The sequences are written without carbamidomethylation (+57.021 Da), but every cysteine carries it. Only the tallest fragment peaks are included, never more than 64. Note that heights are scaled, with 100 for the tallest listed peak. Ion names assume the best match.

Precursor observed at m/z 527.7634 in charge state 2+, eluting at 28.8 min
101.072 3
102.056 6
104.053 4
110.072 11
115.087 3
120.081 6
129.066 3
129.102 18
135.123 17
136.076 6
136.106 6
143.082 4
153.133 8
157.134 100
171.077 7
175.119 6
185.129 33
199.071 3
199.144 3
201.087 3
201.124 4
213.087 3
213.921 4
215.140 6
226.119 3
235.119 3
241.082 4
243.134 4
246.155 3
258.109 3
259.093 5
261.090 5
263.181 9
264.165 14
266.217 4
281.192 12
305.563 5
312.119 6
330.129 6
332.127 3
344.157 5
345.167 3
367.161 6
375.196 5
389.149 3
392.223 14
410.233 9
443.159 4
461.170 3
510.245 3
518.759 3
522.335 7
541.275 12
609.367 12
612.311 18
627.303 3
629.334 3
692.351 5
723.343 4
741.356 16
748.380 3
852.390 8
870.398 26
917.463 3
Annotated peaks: 153.133 (y1) | 281.192 (y2) | 410.233 (y3) | 541.275 (y4) | 612.311 (y5) | 741.356 (y6) | 870.398 (y7) | 185.129 (b2) | 135.123 (y1-H2O) | 136.106 (y1-NH3) | 263.181 (y2-H2O) | 264.165 (y2-NH3) | 392.223 (y3-H2O) | 723.343 (y6-H2O) | 852.390 (y7-H2O) | 157.134 (a2) | 518.759 (precursor-H2O++) | 201.087 (internal-EA) | 215.140 (internal-LE-CO) | 241.082 (internal-EE-H2O) | 243.134 (internal-LE) | 258.109 (internal-EQ) | 259.093 (internal-EE) | 261.090 (internal-ME) | 312.119 (internal-EEA-H2O) | 330.129 (internal-EEA) | 332.127 (internal-EAM) | 389.149 (internal-MEQ) | 461.170 (internal-EEAM) | 101.072 (imm. Q) | 102.056 (imm. E) | 104.053 (imm. M)
Potential peptides:
1. ALEEAMEQK[Label:13C(6)] (confidence 0.99)
PTMs: a heavy SILAC label on K9
Chemical formula: C37[13C]6H73N11O17S
Explained intensity: 70%
Protein: Myosin-9 (Myh9, Q8VDD5)
Residues: 1484-1492
Organism: Mus musculus
Precursor neutral mass: 1053.512 Da
Order taken from the database: A1-L2

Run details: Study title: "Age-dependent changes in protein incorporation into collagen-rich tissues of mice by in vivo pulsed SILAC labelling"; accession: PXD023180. Source organism: Mus musculus. enzyme=trypsin. Fragment ions were generated by HCD.